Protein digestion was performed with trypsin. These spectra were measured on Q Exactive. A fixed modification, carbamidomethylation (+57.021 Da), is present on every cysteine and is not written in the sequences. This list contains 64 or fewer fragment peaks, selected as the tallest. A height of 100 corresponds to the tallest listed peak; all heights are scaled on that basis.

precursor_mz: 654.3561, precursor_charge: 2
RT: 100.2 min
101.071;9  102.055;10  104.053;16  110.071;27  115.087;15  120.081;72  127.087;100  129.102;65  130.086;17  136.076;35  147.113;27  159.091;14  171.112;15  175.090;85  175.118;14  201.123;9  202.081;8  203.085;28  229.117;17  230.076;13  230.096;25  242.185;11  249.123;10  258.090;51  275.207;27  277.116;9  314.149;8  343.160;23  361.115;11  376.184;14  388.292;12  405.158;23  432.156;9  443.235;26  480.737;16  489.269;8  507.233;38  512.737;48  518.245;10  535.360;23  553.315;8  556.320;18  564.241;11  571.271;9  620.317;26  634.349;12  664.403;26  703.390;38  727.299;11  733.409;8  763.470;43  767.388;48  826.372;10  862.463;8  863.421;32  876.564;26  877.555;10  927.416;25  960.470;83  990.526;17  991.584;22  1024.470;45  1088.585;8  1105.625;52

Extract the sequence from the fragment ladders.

Given a precursor m/z of 654.3561 and a charge of 2+, the neutral mass equals 1306.698 Da.

Stepping through the y ions from the C-terminus, beginning from water plus a proton (19.018):
y1 147.113: +128.095 = K
y2 275.207: +128.094 = K
y3 388.292: +113.085 = L/I
y4 535.360: +147.068 = F
y5 664.403: +129.043 = E
y6 763.470: +99.067 = V
y7 876.564: +113.094 = L/I
y8 991.584: +115.020 = D
y9 1105.625: +114.041 = N
From the last y ion to the whole peptide (MH+): 202.08 = a gap that could be A + M, or T + T

Take a proton (1.007) as the start and read the b series from the N-terminus:
b2 203.085: +202.078 = a gap that could be A + M, or D + S, or T + T
b4 432.156: +229.071 = a gap that could be D + N

Partial sequence: [202.078 Da]NDLVEFLKK. Each L may be isoleucine.

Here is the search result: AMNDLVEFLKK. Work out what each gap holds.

The gap of 202.078 is AM, calculated 202.078.
Its calculated mass is 1306.696 Da, and the precursor gives 1306.698.

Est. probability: 99%
Ion assignments: 147.113: y1 +K | 275.207: y2 +K | 388.292: y3 +L | 535.360: y4 +F | 664.403: y5 +E | 763.470: y6 +V | 876.564: y7 +L | 991.584: y8 +D | 1105.625: y9 +N | 553.315: y9++ | 203.085: b2 +AM | 432.156: b4 +ND | 129.102: y1-H2O | 130.086: y1-NH3 | 175.090: a2 | 343.160: internal NDL | 361.115: internal MND | 376.184: internal VEF | 489.269: internal LVEF | 102.055: immonium E | 104.053: immonium M | 120.081: immonium F